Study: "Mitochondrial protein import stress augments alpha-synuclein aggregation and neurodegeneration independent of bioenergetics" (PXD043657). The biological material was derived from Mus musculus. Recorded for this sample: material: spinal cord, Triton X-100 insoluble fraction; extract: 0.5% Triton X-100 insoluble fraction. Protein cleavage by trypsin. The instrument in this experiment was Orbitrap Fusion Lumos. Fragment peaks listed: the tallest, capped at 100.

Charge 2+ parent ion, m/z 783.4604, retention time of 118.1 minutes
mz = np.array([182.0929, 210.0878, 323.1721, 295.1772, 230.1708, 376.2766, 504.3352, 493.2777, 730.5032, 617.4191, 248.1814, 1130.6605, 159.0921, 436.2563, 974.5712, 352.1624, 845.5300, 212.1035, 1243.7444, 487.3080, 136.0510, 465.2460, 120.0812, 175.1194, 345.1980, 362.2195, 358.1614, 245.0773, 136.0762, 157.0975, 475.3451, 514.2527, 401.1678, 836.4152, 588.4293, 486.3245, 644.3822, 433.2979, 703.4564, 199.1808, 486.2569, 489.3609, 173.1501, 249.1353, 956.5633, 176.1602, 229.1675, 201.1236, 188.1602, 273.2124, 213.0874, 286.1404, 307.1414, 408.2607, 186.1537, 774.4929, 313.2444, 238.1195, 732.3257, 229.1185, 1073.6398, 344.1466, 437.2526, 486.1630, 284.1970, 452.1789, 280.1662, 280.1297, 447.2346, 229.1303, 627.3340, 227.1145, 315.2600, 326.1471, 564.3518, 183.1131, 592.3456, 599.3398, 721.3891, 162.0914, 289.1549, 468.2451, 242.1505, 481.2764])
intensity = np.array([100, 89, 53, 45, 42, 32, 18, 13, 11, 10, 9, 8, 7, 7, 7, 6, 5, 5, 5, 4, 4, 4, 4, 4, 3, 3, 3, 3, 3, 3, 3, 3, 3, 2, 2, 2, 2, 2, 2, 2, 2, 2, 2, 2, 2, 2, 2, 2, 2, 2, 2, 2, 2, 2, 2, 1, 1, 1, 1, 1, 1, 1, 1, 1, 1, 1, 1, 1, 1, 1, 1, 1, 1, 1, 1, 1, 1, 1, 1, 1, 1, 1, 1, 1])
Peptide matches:
* HLLEVEDLLQK(tmt)	99%
PTMs: a TMT 6/10/11-plex tag on K11
Formula: C68[13C]4H121N16[15N]O21
Protein: Spectrin beta chain, erythrocytic (Sptb, P15508)
Species: Mus musculus
Stretches of unproven order: H1-E4
Interpreted peaks:
whole tag	230.1708
y1	376.2766
y2-H2O	486.3245
y2-NH3	487.3080
b4	493.2777
y2	504.3352
a5	564.3518
b5	592.3456
y3	617.4191
b6	721.3891
y4	730.5032
b7	836.4152
y5	845.5300
y6-H2O	956.5633
y6	974.5712
y7	1073.6398